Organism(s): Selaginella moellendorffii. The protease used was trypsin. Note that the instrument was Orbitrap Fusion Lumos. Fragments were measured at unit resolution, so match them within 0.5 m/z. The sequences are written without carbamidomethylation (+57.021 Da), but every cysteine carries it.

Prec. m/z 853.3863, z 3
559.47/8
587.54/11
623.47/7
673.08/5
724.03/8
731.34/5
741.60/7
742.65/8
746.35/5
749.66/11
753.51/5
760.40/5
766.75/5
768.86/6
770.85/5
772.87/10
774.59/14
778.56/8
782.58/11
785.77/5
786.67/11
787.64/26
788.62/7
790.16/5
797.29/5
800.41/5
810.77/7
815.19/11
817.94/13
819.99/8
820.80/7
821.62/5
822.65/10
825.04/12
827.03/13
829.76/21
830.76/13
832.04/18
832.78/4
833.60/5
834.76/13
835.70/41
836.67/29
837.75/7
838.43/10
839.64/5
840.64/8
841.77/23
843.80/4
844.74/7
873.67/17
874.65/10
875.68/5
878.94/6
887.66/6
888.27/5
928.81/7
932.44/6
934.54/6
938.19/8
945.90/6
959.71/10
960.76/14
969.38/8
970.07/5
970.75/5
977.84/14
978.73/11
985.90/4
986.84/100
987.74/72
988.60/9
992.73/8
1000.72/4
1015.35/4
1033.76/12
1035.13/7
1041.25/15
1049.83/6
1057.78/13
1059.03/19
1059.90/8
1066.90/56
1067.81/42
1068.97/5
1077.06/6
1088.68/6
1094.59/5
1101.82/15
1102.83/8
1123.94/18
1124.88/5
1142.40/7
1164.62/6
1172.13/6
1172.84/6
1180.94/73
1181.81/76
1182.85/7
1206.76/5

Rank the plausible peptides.
VVDLCPGCHANSFDLSYEAFTR (prob. 95%)

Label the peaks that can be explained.
* 587.54 = b5
* 623.47 = y5
* 741.60 = b7
* 786.67 = y6
* 829.76 = y14^2+
* 834.76 = b15-18^2+
* 873.67 = y7
* 874.65 = y7 isotope
* 938.19 = y16^2+
* 986.84 = y8 or y17^2+
* 1066.90 = y18^2+
* 1101.82 = y9
* 1102.83 = y9 isotope
* 1180.94 = y20^2+

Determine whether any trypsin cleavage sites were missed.
None were missed.

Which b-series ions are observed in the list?
b5 and b7.

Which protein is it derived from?
Chitin-binding type-1 domain-containing protein (SELMODRAFT_437354, D8QQD3), residues 137 to 158; it is shared, with other genes numbering 1.